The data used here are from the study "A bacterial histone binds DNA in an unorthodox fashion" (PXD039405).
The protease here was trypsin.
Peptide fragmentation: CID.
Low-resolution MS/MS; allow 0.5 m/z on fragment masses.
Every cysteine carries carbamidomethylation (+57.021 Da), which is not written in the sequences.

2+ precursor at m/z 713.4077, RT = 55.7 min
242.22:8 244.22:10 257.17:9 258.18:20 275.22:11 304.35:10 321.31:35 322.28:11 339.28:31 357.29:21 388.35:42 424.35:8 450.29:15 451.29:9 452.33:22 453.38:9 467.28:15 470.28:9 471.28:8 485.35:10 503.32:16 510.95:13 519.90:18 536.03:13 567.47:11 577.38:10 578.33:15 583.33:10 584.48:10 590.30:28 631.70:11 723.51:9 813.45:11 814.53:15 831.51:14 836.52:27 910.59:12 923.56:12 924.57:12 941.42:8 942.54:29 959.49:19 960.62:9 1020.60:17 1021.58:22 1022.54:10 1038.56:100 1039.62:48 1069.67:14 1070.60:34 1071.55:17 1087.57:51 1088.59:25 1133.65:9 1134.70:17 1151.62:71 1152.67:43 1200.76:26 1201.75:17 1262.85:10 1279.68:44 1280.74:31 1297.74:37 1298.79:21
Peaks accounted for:
  275.22 y2+ +QK
  388.35 y3+ +I
  503.32 y4+ +D
  590.30 y5+ +S
  831.51 y7+ +QL
  959.49 y8+ +Q
  1087.57 y9+ +Q
  1200.76 y10+ +I
  1297.74 y11+ +P
  339.28 b3+ +KPI
  467.28 b4+ +Q
  723.51 b6+ +QQ
  836.52 b7+ +L
  923.56 b8+ +S
  1038.56 b9+ +D
  519.90 b9++
  1151.62 b10+ +I
  1279.68 b11+ +Q
  257.17 y2-H2O+
  258.18 y2-NH3+
  813.45 y7-H2O+
  1070.60 y9-NH3+
  321.31 b3-H2O+
  450.29 b4-NH3+
  577.38 b5-H2O+
  578.33 b5-NH3+
  1020.60 b9-H2O+
  1021.58 b9-NH3+
  1133.65 b10-H2O+
  1134.70 b10-NH3+
  960.62 y8+ M+1
  1022.54 b9-NH3+ M+1
  1039.62 b9+ M+1
  1071.55 y9-NH3+ M+1
  1088.59 y9+ M+1
  1152.67 b10+ M+1
  1201.75 y10+ M+1
  1280.74 b11+ M+1
  1298.79 y11+ M+1
Leading candidate: KPIQQQLSDIQK [firm, 99%]
Modifications: none
Formula: C62H108N18O20
Calculated monoisotopic mass: 1424.7987 Da
Share of listed intensity explained: 77%
Backbone bonds with an ion: 11 of 11
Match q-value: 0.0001
Protein match: Phosphate-specific transport system accessory protein PhoU (phoU, Q6MP49)
Protein positions: 114-125
Observed mass: 1424.801 Da